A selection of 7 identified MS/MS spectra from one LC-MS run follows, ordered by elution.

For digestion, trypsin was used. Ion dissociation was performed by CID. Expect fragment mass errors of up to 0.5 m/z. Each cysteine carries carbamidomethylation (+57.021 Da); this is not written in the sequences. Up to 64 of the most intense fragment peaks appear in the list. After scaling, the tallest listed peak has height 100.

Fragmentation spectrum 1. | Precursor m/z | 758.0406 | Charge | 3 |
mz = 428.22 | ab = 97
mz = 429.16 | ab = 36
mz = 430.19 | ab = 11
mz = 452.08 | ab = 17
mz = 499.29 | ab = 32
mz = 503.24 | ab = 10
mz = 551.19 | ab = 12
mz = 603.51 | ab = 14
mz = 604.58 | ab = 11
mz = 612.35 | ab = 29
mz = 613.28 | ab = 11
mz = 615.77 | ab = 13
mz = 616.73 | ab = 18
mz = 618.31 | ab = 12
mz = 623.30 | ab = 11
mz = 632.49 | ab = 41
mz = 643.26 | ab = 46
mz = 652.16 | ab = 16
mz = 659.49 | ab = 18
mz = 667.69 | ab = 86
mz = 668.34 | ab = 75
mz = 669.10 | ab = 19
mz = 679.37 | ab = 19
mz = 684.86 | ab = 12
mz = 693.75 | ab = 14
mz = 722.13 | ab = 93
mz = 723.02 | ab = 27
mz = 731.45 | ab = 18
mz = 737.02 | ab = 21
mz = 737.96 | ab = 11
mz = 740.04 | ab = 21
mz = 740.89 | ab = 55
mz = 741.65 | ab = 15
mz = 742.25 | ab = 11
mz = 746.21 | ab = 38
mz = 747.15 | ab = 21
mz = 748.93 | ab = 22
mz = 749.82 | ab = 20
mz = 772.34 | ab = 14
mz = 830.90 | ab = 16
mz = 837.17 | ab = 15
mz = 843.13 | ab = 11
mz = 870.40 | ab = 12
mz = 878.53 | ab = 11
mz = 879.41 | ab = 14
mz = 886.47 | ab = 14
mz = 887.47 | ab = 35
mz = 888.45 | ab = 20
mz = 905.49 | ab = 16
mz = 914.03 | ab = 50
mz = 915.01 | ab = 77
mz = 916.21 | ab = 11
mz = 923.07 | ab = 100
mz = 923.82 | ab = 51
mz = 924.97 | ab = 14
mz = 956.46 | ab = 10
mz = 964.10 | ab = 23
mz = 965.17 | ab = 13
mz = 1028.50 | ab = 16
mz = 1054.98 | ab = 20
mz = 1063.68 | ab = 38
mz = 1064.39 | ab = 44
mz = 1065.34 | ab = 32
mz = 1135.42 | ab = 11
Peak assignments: {"y4": 428.22, "y5": 499.29, "y6": 612.35, "y7": 772.34, "y8": 886.47, "y12++": 668.34, "b12++": 643.26, "b13++": 693.75, "b15++": 830.90, "b16++": 887.47, "b17++": 923.07, "b20++": 1063.68, "b16-H2O++": 878.53, "b17-H2O++": 914.03, "y4 isotope": 429.16, "y6 isotope": 613.28}
Putative IDs: {"SDLHIVSNASCTTNCLAPLAK": "90%"}
Mods: only the fixed ones | Explained intensity: 35% | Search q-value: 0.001 | Order not shown by the fragments: S1-A9, S10-T12, P18-A20

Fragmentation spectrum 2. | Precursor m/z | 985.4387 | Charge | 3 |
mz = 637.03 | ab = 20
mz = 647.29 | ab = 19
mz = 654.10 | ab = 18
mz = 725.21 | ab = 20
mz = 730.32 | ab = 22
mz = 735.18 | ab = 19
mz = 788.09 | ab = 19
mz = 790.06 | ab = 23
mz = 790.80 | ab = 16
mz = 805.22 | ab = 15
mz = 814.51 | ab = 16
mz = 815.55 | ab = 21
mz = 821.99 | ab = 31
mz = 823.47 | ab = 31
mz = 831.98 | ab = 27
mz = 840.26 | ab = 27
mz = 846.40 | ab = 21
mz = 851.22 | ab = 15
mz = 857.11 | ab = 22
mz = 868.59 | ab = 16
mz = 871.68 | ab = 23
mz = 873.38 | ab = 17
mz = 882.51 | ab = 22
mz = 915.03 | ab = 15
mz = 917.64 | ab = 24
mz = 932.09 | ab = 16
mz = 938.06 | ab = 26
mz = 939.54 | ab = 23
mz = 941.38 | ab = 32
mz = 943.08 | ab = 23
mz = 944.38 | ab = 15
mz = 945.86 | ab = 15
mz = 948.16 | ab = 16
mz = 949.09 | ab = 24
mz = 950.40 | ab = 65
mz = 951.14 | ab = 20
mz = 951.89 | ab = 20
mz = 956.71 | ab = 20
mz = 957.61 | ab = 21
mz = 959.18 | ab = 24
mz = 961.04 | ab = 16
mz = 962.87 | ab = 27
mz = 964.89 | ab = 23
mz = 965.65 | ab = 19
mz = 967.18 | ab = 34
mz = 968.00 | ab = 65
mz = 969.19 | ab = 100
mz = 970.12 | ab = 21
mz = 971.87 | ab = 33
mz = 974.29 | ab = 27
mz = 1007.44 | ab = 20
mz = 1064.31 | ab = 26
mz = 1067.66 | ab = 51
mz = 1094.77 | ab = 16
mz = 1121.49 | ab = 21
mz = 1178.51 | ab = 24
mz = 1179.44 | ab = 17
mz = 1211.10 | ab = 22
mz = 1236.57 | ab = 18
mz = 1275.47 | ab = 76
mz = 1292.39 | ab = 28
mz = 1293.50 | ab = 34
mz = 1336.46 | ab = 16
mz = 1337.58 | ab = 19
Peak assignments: {"y7": 735.18, "y8": 821.99, "y10": 950.40, "y11": 1007.44, "y12": 1064.31, "y13": 1121.49, "y14": 1178.51, "y16": 1292.39, "b18++": 945.86, "b19++": 974.29, "b26++": 1275.47, "y8-NH3": 805.22, "y14 isotope": 1179.44}
Putative IDs: {"APDTFWQHDMFASQGGGGGGGASSIETGTK": "90%"}
Mods: none | Explained intensity: 24% | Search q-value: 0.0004 | Order not shown by the fragments: A1-Q14, G21-A22, S24-E26, T27-K30

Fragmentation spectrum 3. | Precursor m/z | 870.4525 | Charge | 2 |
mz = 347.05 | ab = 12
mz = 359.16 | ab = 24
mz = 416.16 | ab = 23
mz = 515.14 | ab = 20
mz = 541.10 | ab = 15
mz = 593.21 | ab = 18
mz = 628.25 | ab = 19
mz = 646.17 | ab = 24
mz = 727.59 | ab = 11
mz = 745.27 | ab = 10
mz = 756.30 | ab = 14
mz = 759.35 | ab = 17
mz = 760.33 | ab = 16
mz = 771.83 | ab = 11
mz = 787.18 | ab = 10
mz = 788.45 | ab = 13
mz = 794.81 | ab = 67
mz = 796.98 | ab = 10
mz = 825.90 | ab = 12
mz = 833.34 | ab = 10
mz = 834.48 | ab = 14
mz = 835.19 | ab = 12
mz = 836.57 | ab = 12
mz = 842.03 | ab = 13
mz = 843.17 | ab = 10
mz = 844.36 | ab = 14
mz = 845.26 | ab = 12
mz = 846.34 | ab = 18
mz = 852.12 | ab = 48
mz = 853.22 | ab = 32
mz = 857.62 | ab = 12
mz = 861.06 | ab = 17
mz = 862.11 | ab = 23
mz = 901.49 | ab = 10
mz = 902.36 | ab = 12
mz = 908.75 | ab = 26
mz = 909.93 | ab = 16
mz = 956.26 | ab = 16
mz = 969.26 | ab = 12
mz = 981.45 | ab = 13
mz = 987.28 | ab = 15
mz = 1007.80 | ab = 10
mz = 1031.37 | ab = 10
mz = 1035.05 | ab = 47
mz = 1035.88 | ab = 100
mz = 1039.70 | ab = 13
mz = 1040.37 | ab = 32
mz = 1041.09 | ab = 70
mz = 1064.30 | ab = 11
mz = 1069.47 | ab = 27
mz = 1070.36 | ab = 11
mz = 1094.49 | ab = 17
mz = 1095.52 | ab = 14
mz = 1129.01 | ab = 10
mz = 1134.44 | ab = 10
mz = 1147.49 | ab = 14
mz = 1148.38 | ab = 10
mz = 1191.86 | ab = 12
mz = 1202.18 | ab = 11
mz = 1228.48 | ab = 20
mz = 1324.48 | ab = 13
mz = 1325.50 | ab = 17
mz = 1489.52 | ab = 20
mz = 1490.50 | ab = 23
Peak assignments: {"y4": 416.16, "y6": 646.17, "y7": 759.35, "y10": 1147.49, "y13": 1489.52, "y13++": 745.27, "b5": 593.21, "b8": 981.45, "b9": 1094.49, "b11": 1324.48, "y6-H2O": 628.25, "b3-H2O": 347.05, "b9 isotope": 1095.52, "y10 isotope": 1148.38, "y13 isotope": 1490.50}
Putative IDs: {"HLNLDFQLITEPDGK": "90%"}
Mods: none | Explained intensity: 20% | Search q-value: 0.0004 | Order not shown by the fragments: H1-L2, N3-D5, F6-L8, T10-E11, P12-K15

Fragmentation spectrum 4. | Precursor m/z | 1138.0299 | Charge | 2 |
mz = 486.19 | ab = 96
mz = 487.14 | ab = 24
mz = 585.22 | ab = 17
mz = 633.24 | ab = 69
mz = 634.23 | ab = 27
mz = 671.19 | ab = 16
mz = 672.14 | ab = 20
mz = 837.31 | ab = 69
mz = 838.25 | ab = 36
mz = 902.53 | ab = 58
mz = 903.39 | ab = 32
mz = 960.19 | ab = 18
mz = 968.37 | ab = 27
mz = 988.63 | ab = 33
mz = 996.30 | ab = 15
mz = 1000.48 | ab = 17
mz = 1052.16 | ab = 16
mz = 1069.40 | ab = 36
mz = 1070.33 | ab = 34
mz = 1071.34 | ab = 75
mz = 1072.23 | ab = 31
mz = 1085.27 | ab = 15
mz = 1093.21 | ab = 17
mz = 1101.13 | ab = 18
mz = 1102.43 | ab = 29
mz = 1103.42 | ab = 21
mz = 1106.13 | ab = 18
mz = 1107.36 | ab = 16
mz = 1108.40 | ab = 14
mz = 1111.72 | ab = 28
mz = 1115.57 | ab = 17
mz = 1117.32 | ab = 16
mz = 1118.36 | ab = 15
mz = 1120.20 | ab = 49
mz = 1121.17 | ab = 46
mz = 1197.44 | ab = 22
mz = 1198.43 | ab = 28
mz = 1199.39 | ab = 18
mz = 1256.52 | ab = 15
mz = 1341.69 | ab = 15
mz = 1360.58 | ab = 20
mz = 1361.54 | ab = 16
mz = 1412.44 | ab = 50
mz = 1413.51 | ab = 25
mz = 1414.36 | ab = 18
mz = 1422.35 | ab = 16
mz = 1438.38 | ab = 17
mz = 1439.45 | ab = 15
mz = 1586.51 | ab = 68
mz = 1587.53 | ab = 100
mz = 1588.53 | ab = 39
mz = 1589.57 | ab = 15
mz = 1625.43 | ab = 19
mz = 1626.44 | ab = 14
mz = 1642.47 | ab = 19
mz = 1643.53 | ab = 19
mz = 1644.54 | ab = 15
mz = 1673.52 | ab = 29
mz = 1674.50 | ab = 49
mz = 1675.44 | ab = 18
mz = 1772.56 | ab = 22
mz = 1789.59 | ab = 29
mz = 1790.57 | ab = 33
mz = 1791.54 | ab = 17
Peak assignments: {"y4": 486.19, "y5": 633.24, "y7": 837.31, "y8": 968.37, "y9": 1069.40, "y11": 1197.44, "y12": 1360.58, "y14": 1586.51, "y15": 1673.52, "y19++": 1052.16, "y20++": 1102.43, "b14": 1438.38, "b16": 1642.47, "b17": 1789.59, "b6-NH3": 585.22, "b7-H2O": 671.19, "b7-NH3": 672.14, "b11-H2O": 1117.32, "y4 isotope": 487.14, "y5 isotope": 634.23, "y7 isotope": 838.25, "y12 isotope": 1361.54, "b14 isotope": 1439.45, "b16 isotope": 1643.53, "b17 isotope": 1790.57}
Putative IDs: {"ATIANMSPEYGATMGFFPVDR": "99%"}
Mods: none | Explained intensity: 42% | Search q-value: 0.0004 | Order not shown by the fragments: I3-M6, P8-E9, G11-A12, G15-F16, P18-R21

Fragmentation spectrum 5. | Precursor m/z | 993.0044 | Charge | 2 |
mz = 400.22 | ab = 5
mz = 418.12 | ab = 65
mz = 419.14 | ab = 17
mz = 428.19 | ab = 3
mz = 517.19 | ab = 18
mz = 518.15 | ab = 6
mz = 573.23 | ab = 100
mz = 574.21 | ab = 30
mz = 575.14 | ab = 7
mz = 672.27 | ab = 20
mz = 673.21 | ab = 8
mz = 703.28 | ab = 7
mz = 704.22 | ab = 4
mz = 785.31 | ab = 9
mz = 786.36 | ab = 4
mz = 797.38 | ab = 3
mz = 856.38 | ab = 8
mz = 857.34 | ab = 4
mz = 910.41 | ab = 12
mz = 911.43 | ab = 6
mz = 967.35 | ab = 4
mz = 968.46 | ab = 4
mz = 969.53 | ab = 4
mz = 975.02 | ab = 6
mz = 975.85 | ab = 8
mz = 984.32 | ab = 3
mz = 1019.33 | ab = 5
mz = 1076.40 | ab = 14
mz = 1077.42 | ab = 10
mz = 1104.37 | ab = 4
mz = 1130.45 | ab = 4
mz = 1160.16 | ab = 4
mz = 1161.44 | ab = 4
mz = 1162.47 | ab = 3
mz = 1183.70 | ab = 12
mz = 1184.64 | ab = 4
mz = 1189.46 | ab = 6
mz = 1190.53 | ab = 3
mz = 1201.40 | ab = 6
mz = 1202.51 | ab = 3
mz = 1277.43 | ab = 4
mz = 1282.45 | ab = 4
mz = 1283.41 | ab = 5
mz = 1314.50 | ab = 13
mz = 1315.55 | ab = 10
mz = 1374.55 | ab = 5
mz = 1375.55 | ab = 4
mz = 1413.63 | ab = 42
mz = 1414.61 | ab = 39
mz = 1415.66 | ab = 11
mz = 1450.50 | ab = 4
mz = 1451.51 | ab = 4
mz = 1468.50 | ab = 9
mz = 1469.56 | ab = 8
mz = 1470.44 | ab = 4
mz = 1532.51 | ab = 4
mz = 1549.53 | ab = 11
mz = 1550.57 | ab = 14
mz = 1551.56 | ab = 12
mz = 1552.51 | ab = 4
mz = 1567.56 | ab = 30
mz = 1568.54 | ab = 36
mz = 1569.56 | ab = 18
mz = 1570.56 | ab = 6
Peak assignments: {"y4": 418.12, "y5": 517.19, "y6": 703.28, "y10": 1104.37, "y11": 1161.44, "b9": 968.46, "b12": 1282.45, "b13": 1468.50, "b14": 1567.56, "y4-H2O": 400.22, "y17-H2O++": 910.41, "b13-H2O": 1450.50, "b13-NH3": 1451.51, "b14-H2O": 1549.53, "b14-NH3": 1550.57, "y4 isotope": 419.14, "y5 isotope": 518.15, "y6 isotope": 704.22, "y11 isotope": 1162.47, "b13 isotope": 1469.56, "b14-NH3 isotope": 1551.56, "b14 isotope": 1568.54}
Putative IDs: {"FTVIFDTGSSNLWVPSSK": "90%"}
Mods: none | Explained intensity: 37% | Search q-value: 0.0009 | Order not shown by the fragments: F1-T7, S10-L12, P15-K18

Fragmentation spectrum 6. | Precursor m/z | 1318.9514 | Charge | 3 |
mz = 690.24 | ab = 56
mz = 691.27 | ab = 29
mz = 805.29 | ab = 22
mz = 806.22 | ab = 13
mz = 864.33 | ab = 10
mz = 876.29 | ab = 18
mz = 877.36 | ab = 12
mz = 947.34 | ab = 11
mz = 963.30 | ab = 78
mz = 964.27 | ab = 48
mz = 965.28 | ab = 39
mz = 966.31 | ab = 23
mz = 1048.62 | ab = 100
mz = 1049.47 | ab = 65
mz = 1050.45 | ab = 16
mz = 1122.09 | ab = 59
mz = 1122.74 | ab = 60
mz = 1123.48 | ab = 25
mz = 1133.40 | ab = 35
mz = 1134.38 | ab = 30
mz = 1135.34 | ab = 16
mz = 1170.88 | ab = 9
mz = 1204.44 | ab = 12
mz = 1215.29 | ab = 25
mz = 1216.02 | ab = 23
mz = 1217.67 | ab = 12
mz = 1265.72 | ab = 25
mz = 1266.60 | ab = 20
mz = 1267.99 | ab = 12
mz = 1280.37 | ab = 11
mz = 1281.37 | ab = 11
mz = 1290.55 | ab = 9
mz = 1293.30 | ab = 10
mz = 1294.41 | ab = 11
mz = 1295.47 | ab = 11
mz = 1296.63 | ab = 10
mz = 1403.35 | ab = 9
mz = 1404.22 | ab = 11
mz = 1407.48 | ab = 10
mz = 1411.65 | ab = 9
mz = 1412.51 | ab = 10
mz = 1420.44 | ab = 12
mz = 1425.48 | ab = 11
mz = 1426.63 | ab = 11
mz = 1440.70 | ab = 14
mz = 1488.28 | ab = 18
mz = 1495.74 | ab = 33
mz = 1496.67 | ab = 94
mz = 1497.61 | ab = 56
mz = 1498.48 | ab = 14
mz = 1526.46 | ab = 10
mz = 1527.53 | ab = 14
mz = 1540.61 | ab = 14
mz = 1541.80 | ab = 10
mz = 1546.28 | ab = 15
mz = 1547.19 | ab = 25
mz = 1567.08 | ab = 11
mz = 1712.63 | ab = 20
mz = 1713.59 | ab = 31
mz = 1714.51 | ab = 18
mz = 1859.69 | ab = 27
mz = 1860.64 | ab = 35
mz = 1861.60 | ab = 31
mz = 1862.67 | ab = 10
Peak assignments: {"y6": 690.24, "y7": 805.29, "y8": 876.29, "y9": 963.30, "y11": 1133.40, "y12": 1204.44, "y14": 1420.44, "y20++": 1048.62, "y21++": 1122.09, "y23++": 1215.29, "y24++": 1265.72, "y28++": 1495.74, "y29++": 1546.28, "b8": 864.33, "b13": 1425.48, "b16": 1712.63, "b17": 1859.69, "b23++": 1267.99, "b26++": 1411.65, "b28++": 1496.67, "b29++": 1540.61, "b9-H2O": 947.34, "b12-H2O": 1294.41, "b13-H2O": 1407.48, "y6 isotope": 691.27, "y7 isotope": 806.22, "y8 isotope": 877.36, "y9 isotope": 964.27, "y11 isotope": 1134.38, "b13 isotope": 1426.63, "b17 isotope": 1860.64}
Putative IDs: {"YLGPFSAQTPSYLTGEFPGDYGWDTAGLSADPEAFAR": "90%"}
Mods: none | Explained intensity: 58% | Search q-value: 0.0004 | Order not shown by the fragments: Y1-Q8, P10-L13, G15-E16, P18-W23, D24-T25, G27-L28, P32-R37

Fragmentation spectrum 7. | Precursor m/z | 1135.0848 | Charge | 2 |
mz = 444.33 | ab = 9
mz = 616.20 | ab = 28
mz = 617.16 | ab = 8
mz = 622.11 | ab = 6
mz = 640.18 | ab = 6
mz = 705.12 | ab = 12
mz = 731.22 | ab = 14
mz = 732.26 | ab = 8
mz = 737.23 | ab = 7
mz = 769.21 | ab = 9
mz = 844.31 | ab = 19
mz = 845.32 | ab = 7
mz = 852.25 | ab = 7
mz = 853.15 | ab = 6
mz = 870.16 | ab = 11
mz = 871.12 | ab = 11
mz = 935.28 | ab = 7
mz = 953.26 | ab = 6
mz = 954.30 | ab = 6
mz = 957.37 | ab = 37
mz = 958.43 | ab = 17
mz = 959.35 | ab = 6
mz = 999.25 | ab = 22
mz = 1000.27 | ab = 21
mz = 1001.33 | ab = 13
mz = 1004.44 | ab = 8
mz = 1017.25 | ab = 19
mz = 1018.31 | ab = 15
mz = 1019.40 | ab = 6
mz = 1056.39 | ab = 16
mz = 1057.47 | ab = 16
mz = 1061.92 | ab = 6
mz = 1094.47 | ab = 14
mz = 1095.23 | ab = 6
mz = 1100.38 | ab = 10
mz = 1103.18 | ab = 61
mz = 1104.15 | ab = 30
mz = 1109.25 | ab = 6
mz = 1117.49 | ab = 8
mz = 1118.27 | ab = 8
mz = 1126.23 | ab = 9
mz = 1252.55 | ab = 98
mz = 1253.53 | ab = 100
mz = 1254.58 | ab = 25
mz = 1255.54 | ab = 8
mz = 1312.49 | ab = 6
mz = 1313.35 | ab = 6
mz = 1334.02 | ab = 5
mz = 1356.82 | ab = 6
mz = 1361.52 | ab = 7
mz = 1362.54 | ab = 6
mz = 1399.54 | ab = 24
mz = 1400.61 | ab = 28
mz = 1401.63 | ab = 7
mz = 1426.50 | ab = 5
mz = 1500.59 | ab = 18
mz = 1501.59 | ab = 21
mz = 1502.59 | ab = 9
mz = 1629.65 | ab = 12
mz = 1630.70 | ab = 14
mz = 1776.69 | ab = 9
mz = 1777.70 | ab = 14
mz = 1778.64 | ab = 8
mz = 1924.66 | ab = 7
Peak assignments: {"y4": 444.33, "y6": 616.20, "y7": 731.22, "y8": 844.31, "y9": 957.37, "y10": 1056.39, "y12": 1252.55, "y13": 1399.54, "y14": 1500.59, "y15": 1629.65, "y16": 1776.69, "y19++": 1061.92, "b5": 640.18, "b6": 769.21, "b7": 870.16, "b8": 1017.25, "b11": 1312.49, "y17-H2O++": 953.26, "b5-H2O": 622.11, "b7-H2O": 852.25, "b8-H2O": 999.25, "p-H2O++": 1126.23, "y6 isotope": 617.16, "y7 isotope": 732.26, "y8 isotope": 845.32, "y9 isotope": 958.43, "b8 isotope": 1018.31, "y14 isotope": 1501.59, "y15 isotope": 1630.70}
Putative IDs: {"M[Oxidation]PTFFETFPVVLIDGDGIVR": "99%"}
Mods: oxidation on M1 | Explained intensity: 49% | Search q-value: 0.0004 | Order not shown by the fragments: P2-F4, P9-V10, G15-D16, G17-R20